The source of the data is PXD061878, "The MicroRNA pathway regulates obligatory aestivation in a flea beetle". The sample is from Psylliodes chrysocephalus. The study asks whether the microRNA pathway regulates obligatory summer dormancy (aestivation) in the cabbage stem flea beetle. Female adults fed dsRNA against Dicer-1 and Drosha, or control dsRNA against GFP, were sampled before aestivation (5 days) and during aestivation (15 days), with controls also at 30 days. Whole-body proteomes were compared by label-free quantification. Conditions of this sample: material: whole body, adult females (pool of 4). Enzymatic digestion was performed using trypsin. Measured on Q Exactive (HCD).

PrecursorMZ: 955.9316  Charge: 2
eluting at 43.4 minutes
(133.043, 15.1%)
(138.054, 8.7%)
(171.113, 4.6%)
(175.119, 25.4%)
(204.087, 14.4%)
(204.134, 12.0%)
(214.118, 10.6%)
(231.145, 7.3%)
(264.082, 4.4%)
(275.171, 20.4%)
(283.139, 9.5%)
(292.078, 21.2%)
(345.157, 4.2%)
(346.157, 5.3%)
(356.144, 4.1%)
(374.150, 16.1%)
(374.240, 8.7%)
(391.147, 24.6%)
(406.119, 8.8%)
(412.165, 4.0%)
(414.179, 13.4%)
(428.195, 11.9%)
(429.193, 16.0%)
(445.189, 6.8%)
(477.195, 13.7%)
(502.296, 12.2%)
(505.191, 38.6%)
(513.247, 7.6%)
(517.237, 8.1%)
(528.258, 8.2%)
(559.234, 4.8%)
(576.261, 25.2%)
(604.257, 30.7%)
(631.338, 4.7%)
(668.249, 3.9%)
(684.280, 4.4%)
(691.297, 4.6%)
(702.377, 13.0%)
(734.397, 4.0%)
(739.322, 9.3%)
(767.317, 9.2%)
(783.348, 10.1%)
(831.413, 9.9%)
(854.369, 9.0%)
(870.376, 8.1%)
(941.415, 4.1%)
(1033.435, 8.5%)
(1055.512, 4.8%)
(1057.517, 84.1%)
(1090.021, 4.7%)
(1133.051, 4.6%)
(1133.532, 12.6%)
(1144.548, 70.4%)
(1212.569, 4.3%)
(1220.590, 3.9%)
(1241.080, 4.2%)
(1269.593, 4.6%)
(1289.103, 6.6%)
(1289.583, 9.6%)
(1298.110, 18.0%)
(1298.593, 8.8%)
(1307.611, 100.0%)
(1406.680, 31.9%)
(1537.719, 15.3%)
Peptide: GGVC(cam)MVYSPEEAEQVAGK (prob. 99%)
Mods: carbamidomethylation on C4 | Theoretical neutral mass: 1909.8550 Da | Precursor error: -3.3 ppm | Protein match: Succinate--CoA ligase [ADP-forming] subunit beta, mitochondrial (PSYICH_LOCUS8601, A0A9P0CZ46) | Position in protein: 101-118 | Taxon: Psylliodes chrysocephalus | Measured neutral mass: 1909.849 Da | Order taken from the database: G1-V3, P9-E10, G17-K18
Fragment assignments:
1307.61: y12
1057.52: y10
1144.55: y11
505.19: b5
1406.68: y13
604.26: b6
576.26: a6
391.15: int(VC(cam)M)
292.08: int(C(cam)M)
275.17: y3
374.15: b4
1537.72: y14
133.04: imm C(cam)
477.20: a5
702.38: y7
502.30: y5
204.13: y2
214.12: b3
831.41: y8
739.32: a7
767.32: b7
374.24: y4
631.34: y6
171.11: int(VA)
264.08: int(C(cam)M-CO)
684.28: int(PEEAEQ)
356.14: int(PEE)